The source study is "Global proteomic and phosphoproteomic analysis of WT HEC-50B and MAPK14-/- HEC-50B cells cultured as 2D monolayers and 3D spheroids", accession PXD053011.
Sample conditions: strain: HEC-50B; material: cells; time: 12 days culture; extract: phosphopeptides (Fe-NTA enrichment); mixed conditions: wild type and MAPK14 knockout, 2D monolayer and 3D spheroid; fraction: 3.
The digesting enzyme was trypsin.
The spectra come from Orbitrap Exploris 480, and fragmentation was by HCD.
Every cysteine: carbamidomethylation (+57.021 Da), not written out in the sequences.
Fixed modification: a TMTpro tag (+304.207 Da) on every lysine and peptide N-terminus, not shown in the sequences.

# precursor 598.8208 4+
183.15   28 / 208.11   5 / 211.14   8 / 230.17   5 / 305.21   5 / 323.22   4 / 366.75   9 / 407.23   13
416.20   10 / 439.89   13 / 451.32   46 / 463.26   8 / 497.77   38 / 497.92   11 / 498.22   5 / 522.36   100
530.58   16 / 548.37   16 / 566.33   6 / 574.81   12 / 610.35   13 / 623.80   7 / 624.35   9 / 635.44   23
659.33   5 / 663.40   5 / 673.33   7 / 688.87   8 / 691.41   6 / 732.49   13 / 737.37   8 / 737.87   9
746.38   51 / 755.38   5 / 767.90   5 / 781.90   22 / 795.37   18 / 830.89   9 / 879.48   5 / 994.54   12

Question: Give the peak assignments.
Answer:
451.32 → y1
522.36 → y2
635.44 → y3
732.49 → y4
366.75 → y4²⁺
691.41 → b3
463.26 → b5²⁺
623.80 → b8²⁺
416.20 → b8³⁺
673.33 → b9²⁺
795.37 → b11²⁺
530.58 → b11³⁺
830.89 → b12²⁺
994.54 → b6-H3PO4
497.77 → b6-H3PO4²⁺
574.81 → b8-H3PO4²⁺
624.35 → b9-H3PO4²⁺
688.87 → b10-H3PO4²⁺
746.38 → b11-H3PO4²⁺
781.90 → b12-H3PO4²⁺
183.15 → internal PI-CO
211.14 → internal PI
498.22 → internal PGVED
305.21 → whole tag

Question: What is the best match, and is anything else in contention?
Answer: RETPHS(ph)PGVEDAPIAK - 0.99